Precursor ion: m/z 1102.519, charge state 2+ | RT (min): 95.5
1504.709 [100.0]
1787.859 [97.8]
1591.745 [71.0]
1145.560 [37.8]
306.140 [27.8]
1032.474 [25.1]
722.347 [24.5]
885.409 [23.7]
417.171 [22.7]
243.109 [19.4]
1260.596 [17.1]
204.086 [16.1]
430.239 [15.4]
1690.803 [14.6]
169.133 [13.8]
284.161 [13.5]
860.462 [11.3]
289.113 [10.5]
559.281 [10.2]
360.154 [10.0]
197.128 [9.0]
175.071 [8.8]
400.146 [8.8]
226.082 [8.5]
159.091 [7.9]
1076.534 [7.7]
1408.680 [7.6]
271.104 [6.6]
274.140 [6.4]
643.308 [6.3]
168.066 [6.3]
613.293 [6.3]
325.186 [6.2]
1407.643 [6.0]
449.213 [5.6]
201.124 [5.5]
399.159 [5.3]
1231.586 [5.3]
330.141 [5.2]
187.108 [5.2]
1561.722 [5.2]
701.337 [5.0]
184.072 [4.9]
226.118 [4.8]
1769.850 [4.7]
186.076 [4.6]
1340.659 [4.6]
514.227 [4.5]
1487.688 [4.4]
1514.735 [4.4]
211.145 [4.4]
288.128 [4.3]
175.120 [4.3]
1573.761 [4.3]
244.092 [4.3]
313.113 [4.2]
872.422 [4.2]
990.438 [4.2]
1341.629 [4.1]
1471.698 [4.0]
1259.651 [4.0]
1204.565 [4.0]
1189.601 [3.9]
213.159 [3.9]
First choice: SSNQPVSPFDIFYYERPSA 0.99
Formula: C101H142N24O32
Theoretical neutral mass: 2203.0222 Da
Explained intensity: 77%
Bonds covered: 15 of 18
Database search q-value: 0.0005
Species: Ovis aries
Precursor neutral mass: 2203.023 Da
Order not shown by the fragments: P17-A19
Fragment ions: y(3) at 274.140; y(4) at 430.239; y(5) at 559.281; y(6) at 722.347; y(7) at 885.409; y(8) at 1032.474; y(9) at 1145.560; y(10) at 1260.596; y(11) at 1407.643; y(12) at 1504.709; y(13) at 1591.745; y(14) at 1690.803; y(15) at 1787.859; b(2) at 175.071; b(3) at 289.113; b(4) at 417.171; b(5) at 514.227; b(6) at 613.293; y(12)-NH3 at 1487.688; y(15)-H2O at 1769.850; b(3)-H2O at 271.104; b(4)-H2O at 399.159; b(4)-NH3 at 400.146; int. PV-CO at 169.133; int. VS at 187.108; int. PV at 197.128; int. QP at 226.118; int. NQ at 243.109; int. PVS at 284.161; int. QPV at 325.186; int. SNQ at 330.141; int. PFD at 360.154; int. YER at 449.213; int. PVSPFD at 643.308

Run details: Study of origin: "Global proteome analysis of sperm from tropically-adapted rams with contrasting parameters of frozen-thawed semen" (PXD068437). Sample species: Ovis aries. The sample: strain: hair sheep. Proteins were cut into peptides with trypsin. MS used: Q Exactive Plus.